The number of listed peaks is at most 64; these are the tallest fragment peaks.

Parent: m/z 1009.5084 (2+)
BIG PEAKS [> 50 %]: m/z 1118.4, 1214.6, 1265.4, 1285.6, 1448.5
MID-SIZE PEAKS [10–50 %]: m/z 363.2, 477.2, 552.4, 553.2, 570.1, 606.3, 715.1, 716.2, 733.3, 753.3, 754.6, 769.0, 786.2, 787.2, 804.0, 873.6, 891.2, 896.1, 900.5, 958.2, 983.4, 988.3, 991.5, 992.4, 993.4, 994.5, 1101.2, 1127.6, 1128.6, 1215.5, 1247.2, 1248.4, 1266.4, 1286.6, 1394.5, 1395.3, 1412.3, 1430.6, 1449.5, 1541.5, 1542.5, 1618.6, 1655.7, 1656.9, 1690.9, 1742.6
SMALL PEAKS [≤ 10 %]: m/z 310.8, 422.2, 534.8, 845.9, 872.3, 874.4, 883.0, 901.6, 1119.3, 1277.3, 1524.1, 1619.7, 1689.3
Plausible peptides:
* NLTAGIYASNLFFENSTR, probability 99%
Elemental formula: C90H136N24O29
Theoretical neutral mass: 2016.9905 Da
Error: +5.8 ppm
Intensity explained: 75%
Backbone bonds with an ion: 12 of 17
Source protein: Aspartate carbamoyltransferase (pyrB, A0A2T5IL26)
Measured neutral mass: 2017.002 Da
Residues whose order the peaks leave open: N1-L2, T3-A4, G5-I6, N10-L11, T17-R18
Fragment ions: 363.2 -> y_3+; 477.2 -> y_4+; 552.4 -> b_6-H2O+; 570.1 -> b_6+; 606.3 -> y_5+; 715.1 -> b_7-H2O+; 716.2 -> b_7-NH3+; 733.3 -> b_7+; 753.3 -> y_6+; 786.2 -> b_8-H2O+; 787.2 -> b_8-NH3+; 891.2 -> b_9+; 896.1 -> y_16++; 900.5 -> y_7+; 901.6 -> y_7+ 13C; 988.3 -> b_10-NH3+; 1118.4 -> b_11+; 1119.3 -> b_11+ 13C; 1127.6 -> y_9+; 1128.6 -> y_9+ 13C; 1214.6 -> y_10+; 1215.5 -> y_10+ 13C; 1248.4 -> b_12-NH3+; 1265.4 -> b_12+; 1266.4 -> b_12+ 13C; 1285.6 -> y_11+; 1286.6 -> y_11+ 13C; 1394.5 -> b_13-H2O+; 1430.6 -> y_12-H2O+; 1448.5 -> y_12+; 1449.5 -> y_12+ 13C; 1541.5 -> b_14+; 1542.5 -> b_14+ 13C; 1618.6 -> y_14+; 1619.7 -> y_14+ 13C; 1655.7 -> b_15+; 1656.9 -> b_15+ 13C; 1742.6 -> b_16+

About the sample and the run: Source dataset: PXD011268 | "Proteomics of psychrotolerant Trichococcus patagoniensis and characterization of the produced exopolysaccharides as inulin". Derived from Trichococcus patagoniensis. Conditions of this sample: strain: DSM 18806T; material: cells; treatment: growth at 30 °C; extract: French press lysate, in-gel tryptic digest; fraction: gel slice c. The digest was prepared with trypsin. The instrument was LTQ Orbitrap, and the fragmentation method was CID. Fragment masses are of low resolution, good to about 0.5 m/z.